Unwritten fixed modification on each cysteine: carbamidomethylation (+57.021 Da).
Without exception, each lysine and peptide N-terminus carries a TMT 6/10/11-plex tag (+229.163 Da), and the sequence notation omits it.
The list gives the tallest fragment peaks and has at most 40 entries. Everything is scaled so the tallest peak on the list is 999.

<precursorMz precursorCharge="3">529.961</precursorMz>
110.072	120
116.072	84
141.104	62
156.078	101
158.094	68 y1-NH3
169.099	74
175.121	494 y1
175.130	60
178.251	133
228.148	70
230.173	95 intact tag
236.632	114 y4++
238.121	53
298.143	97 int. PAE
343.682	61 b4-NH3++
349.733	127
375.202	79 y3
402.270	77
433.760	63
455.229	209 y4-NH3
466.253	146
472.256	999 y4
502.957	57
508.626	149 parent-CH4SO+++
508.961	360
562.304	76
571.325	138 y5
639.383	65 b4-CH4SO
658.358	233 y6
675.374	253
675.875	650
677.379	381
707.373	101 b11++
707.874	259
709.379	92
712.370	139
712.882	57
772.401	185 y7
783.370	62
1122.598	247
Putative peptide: RP(+15.99)GM(+15.99)INSVPAER (prob. 0.45)
Neutral mass: 1586.861 Da

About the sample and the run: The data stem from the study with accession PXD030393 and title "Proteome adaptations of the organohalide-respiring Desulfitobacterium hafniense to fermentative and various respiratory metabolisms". Source organism: Desulfitobacterium hafniense DCB-2. Sample details: strain: DCB-2; material: cells; extract: OFF-Gel peptide fraction; fraction: 10. Digest: trypsin. MS instrument: Orbitrap Fusion Lumos | fragmentation: HCD.